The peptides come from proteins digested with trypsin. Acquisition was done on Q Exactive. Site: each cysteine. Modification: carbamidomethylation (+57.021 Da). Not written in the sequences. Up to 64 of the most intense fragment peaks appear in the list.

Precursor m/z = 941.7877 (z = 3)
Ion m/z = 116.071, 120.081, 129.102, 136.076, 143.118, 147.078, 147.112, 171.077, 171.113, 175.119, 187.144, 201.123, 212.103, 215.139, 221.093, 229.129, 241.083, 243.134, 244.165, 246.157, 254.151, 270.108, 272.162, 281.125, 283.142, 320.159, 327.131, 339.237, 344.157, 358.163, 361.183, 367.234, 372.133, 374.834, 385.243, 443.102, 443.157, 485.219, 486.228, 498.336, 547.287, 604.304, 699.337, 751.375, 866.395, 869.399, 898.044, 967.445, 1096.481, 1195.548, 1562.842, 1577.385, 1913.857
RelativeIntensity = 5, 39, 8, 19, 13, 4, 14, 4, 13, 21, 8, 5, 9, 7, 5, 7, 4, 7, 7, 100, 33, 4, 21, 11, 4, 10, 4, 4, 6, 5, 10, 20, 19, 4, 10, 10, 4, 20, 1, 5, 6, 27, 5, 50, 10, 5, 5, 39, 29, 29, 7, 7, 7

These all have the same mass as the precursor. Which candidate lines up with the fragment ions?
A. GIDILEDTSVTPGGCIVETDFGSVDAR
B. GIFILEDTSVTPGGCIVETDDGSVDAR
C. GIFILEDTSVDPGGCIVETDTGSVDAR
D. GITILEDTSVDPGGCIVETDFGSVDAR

The answer is GITILEDTSVDPGGCIVETDFGSVDAR, option D.

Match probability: 99%
Labelled peaks: 246.157 is y2; 751.375 is y7; 967.445 is y9; 120.081 is immonium F; 254.151 is b3-H2O; 1195.548 is y11; 1096.481 is y10; 604.304 is y6; 175.119 is y1; 272.162 is b3; 367.234 is b4-H2O; 485.219 is int(PGGCI); 372.133 is int(PGGC); 171.113 is b2; 143.118 is a2; 385.243 is b4; 866.395 is y8; 361.183 is y3; 212.103 is int(PGG); 187.144 is int(IT-CO); 229.129 is y2-NH3; 215.139 is int(IT); 244.165 is a3; 243.134 is int(LE); 547.287 is y5; 344.157 is y3-NH3; 358.163 is int(LED); 498.336 is b5; 327.131 is int(DPGG); 270.108 is int(DPG)